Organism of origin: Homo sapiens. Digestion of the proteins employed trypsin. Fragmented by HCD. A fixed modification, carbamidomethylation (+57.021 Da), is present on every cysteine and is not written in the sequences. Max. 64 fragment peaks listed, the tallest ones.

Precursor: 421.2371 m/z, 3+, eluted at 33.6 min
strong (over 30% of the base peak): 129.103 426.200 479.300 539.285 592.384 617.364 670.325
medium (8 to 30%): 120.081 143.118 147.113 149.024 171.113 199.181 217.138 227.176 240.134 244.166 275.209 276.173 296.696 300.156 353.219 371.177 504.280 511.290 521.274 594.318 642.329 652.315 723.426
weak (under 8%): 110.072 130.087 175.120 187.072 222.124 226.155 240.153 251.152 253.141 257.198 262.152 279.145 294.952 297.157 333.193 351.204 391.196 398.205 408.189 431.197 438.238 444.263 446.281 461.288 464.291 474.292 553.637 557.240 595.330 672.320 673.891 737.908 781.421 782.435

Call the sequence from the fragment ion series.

The uncharged mass of the precursor at m/z 421.2371 (3+) is 1260.689 Da.

Stepping through the y ions from the C-terminus, beginning from water plus a proton (19.018):
y1 147.113: +128.095 = K
y2 275.209: +128.096 = K
y4 479.300: +204.091 = a gap that could be F + G
y5 592.384: +113.084 = L/I
y6 723.426: +131.042 = M
The gap from the last y ion to the whole peptide (MH+) is 538.27, which corresponds to residues left unassigned

b ladder (N-terminus first), start = proton (1.007):
b? 240.134: +239.127 = residues left unassigned
b? 297.157: +57.023 = G
b? 426.200: +129.043 = E
b? 539.285: +113.085 = L/I
b? 670.325: +131.040 = M

The steps fix {239.127}GELML{204.091}KK, where a mass stands for residues that they leave open. I and L are not distinguished.

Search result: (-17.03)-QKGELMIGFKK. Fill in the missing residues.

239.127 = (-17.03)-QK (calculated 239.127)
204.091 = GF (calculated 204.090)
The whole peptide comes to 1260.690 Da, against 1260.689 measured.

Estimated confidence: high
Fragment annotation:
479.300 → y4
129.103 → y1-H2O
539.285 → b5
592.384 → y5
670.325 → b6
426.200 → b4
240.134 → b2
275.209 → y2
511.290 → a5
723.426 → y6
296.696 → y5++
143.118 → int(IG-CO)
120.081 → imm. F
521.274 → b5-H2O
147.113 → y1
642.329 → a6
276.173 → int(FK)
652.315 → b6-H2O
300.156 → int(GEL)
171.113 → int(IG)
257.198 → y2-H2O
130.087 → y1-NH3
398.205 → a4
408.189 → b4-H2O
333.193 → int(GFK)
431.197 → int(GELM)
222.124 → b2-H2O
279.145 → b3-H2O
187.072 → int(GE)
297.157 → b3
240.153 → y4++
446.281 → int(IGFK)
461.288 → y4-H2O